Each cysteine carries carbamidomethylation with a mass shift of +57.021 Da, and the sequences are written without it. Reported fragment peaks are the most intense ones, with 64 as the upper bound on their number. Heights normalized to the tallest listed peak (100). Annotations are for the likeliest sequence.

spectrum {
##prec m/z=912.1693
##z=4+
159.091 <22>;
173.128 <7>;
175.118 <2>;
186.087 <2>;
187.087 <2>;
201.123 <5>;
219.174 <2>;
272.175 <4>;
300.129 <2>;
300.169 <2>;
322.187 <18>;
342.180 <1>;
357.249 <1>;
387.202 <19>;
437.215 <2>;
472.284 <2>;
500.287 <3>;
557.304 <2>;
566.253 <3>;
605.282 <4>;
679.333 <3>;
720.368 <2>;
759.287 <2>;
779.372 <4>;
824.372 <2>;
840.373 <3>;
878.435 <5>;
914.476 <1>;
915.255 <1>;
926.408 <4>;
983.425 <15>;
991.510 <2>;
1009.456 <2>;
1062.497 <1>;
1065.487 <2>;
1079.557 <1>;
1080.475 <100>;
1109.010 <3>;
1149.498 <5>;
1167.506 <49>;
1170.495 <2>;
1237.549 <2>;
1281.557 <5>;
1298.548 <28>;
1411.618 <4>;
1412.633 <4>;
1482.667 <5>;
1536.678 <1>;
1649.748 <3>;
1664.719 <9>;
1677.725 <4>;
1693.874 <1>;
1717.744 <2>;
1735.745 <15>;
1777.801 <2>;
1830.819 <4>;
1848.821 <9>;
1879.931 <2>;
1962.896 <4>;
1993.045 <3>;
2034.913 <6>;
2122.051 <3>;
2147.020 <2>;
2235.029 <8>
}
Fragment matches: 175.118: y1; 322.187: y2; 437.215: y3; 566.253: y4; 679.333: y5; 926.408: y7; 983.425: y8; 1080.475: y9; 1167.506: y10; 1298.548: y11; 1411.618: y12; 1482.667: y13; 201.123: b2; 387.202: b3; 500.287: b4; 557.304: b5; 720.368: b6; 2235.029: b22; 1149.498: y10-H2O; 1649.748: y15-H2O; 1281.557: y25-NH3++; 1536.678: y29-NH3++; 1009.456: b20-H2O++; 1109.010: b22-H2O++; 173.128: a2; 186.087: int. QG; 272.175: int. LW-CO; 300.129: int. QGGG; 300.169: int. LW; 159.091: immonium W; 1412.633: y12 M+1
Sequences that fit:
  SLWIGYSFLMHTGAGDQGGGQALMSPGSCLEDFR, near certain, 99%
PTMs: only the fixed ones
Formula: C159H237N43O50S3
Theoretical neutral mass: 3644.6487 Da
Precursor error: -0.2 ppm
Matched intensity: 75%
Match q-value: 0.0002
Protein: Collagen alpha-4(IV) chain (COL4A4, P53420)
Residues: 1594-1627
Protein's organism: Homo sapiens
Order taken from the database: S1-L2, S7-Q21, S28-C29

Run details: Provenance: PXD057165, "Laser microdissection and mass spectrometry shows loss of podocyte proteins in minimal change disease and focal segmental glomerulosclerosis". The sample originates from Homo sapiens. Conditions of this sample: material: kidney glomeruli (laser-microdissected, FFPE biopsy); clinical group: membranous nephropathy. The peptides result from digestion with trypsin. MS instrument: Q Exactive.